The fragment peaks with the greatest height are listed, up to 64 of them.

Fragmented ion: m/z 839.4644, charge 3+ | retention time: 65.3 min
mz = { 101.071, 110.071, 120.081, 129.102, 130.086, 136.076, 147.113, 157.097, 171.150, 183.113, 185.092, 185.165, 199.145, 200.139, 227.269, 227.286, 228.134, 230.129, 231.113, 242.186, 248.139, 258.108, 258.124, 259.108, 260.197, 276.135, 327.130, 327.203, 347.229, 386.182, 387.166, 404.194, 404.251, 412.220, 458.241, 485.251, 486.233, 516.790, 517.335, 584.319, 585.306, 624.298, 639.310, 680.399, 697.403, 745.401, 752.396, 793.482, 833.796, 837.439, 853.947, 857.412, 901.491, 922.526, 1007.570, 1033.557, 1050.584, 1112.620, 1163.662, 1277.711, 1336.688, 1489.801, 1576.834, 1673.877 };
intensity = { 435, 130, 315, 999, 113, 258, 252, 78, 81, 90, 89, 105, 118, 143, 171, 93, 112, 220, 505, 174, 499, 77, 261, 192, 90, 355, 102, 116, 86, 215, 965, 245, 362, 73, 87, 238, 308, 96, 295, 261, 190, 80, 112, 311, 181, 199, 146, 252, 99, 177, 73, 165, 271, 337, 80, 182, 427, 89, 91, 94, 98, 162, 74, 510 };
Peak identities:
y(1) +K: 147.113
y(2) +L: 260.197
y(3) +S: 347.229
y(4) +G: 404.251
y(5) +L: 517.335
y(6) +Y: 680.399
y(7) +L: 793.482
y(8) +E: 922.526
y(9) +Q: 1050.584
y(10) +I: 1163.662
y(11) +N: 1277.711
y(13) +PD: 1489.801
y(13) 2+: 745.401
y(14) +S: 1576.834
y(15) +P: 1673.877
y(15) 2+: 837.439
y(16) 2+ +K: 901.491
y(18) 2+ +VI: 1007.570
b(2) +QF: 276.135
b(3) +Q: 404.194
y(1)-H2O: 129.102
y(1)-NH3: 130.086
y(2)-H2O: 242.186
y(9)-NH3: 1033.557
y(9)-H2O 2+: 516.790
y(20)-NH3 2+: 1112.620
b(2)-H2O: 258.124
b(2)-NH3: 259.108
b(3)-H2O: 386.182
b(3)-NH3: 387.166
b(4)-H2O: 485.251
b(4)-NH3: 486.233
b(5)-H2O: 584.319
b(5)-NH3: 585.306
b(6)-H2O: 697.403
b(12)-NH3: 1336.688
b(15)-NH3 2+: 853.947
a(1): 101.071
a(2): 248.139
prec-NH3 3+: 833.796
internal PS-CO: 157.097
internal VV-CO: 171.150
internal PS: 185.092
internal VV: 199.145
internal QV-CO: 200.139
internal QV: 228.134
internal QE: 258.108
internal PDN: 327.130
internal QVV: 327.203
internal PSPDNI: 624.298
immonium F: 120.081
immonium Y: 136.076
Call: QFQVVIKPSPDNIQELYLGSLK
Chance of being right: 0.99
PTMs: none
Elemental formula: C116H186N28O34
Mass error: +1.1 ppm
Matched intensity: 86%
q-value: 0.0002
Precursor neutral mass: 2515.371 Da
Order taken from the database: Q1-F2, V5-I6, P10-D11

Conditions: The peptides result from digestion with trypsin. Fragmentation mode: HCD.